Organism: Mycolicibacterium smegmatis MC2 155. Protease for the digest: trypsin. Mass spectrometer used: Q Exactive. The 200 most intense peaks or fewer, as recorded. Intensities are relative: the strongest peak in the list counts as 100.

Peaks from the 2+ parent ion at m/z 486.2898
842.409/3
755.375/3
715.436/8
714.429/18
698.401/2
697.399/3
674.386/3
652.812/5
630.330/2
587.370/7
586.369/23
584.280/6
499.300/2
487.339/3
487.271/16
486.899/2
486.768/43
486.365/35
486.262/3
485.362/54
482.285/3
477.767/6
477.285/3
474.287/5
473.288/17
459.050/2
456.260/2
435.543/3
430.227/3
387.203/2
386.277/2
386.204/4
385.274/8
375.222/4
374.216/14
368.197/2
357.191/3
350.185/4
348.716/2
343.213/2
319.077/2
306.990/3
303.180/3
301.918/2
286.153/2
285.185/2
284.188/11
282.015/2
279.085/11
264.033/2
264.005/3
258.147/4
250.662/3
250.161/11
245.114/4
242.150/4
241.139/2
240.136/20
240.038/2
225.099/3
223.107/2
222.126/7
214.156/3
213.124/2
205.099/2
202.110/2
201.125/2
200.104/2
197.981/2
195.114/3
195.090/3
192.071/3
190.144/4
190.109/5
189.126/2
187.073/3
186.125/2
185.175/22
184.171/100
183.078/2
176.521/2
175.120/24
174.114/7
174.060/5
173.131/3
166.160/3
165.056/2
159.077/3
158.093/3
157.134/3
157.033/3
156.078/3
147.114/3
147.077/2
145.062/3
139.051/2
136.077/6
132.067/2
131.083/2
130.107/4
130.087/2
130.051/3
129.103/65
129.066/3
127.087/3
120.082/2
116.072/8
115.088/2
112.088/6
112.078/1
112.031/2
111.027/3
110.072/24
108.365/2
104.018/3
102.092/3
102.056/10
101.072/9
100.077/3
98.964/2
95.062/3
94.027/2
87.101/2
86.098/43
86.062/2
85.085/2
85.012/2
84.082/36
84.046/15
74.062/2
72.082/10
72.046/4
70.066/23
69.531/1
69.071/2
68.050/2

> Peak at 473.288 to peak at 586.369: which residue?
Subtraction gives 113.081, which matches the residue mass of leucine or isoleucine (L/I) (113.084).

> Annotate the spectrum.
y1 +R 175.12
y2 +Q 303.18
y3 +A 374.22
y4 +V 473.29
y5 +L 586.37
y6 +Q 714.43
b2 +EK 258.15
b3 +Q 386.20
y1-NH3 158.09
y2-NH3 286.15
y3-NH3 357.19
y4-NH3 456.26
y6-NH3 697.40
b2-H2O 240.14
b3-H2O 368.20
a1 102.06
p-H2O++ 477.29
immonium V 72.08
immonium E-H2O 84.05
immonium K-NH3 84.08
immonium L/I 86.10
immonium Q 101.07
immonium R-NH3 112.09
immonium K-NH3 isotope 85.09
immonium L/I isotope 87.10
b2-H2O isotope 241.14
y3 isotope 375.22
y4 isotope 474.29
y5 isotope 587.37
y6-NH3 isotope 698.40
y6 isotope 715.44

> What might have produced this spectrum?
EKQLVAQR
Probability: 99%
Other candidates: n/a

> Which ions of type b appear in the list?
b2 and b3.

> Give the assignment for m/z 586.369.
m/z 586.369 is due to y5, that is, the last 5 residues (LVAQR), charge 1+.

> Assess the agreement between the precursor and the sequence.
m/z (calc) = 486.2853; error = +9.3 ppm.

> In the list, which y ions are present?
y1, y2, y3, y4, y5 and y6.